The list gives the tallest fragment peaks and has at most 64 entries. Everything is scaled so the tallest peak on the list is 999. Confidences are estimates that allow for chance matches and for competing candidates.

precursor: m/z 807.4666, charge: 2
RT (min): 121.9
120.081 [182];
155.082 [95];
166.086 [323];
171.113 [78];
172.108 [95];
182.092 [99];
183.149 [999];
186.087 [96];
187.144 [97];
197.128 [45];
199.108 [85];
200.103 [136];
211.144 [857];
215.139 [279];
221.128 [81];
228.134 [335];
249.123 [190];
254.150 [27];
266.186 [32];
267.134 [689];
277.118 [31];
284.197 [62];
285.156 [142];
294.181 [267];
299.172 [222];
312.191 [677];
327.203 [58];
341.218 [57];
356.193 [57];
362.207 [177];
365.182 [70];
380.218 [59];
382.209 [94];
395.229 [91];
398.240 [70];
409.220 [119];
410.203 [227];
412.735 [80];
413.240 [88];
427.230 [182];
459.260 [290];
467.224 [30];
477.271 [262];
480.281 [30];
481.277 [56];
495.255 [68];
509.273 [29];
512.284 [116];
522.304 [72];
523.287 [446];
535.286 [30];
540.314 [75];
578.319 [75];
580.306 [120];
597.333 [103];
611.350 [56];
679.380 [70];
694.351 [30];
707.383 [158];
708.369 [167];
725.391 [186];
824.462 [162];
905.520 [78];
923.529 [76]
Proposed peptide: QAINLGQVVLTPLTF
Probability correct: 99%
Modified residues: none | Molecular formula: C75H124N18O21 | Mass error: -0.1 ppm | Matched intensity: 88% | Backbone bonds with an ion: 12 of 14 | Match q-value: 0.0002
Interpreted peaks: y1 166.086, y2 267.134, y3 380.218, y4 477.271, y5 578.319, b2 200.103, b4 427.230, b5 540.314, b6 597.333, b7 725.391, b8 824.462, b9 923.529, y2-H2O 249.123, y3-H2O 362.207, y4-H2O 459.260, b2-H2O 182.092, b4-H2O 409.220, b4-NH3 410.203, b5-H2O 522.304, b5-NH3 523.287, b6-NH3 580.306, b7-H2O 707.383, b7-NH3 708.369, b9-H2O 905.520, a2 172.108, int LG 171.113, int PL-CO 183.149, int GQ 186.087, int LT-CO 187.144, int LT-H2O 197.128, int TP 199.108, int PL 211.144, int LT 215.139, int IN 228.134, int NLG 285.156, int LTP-H2O 294.181, int AIN 299.172, int LTP 312.191, int QVV 327.203, int INL 341.218, int INLG 398.240, int TPLT 413.240, F immonium 120.081

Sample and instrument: Sampled organism(s): Saccharomyces cerevisiae. Conditions of this sample: medium: YPD. The protein sample was treated with trypsin for digestion. The measurements were made on Q Exactive HF.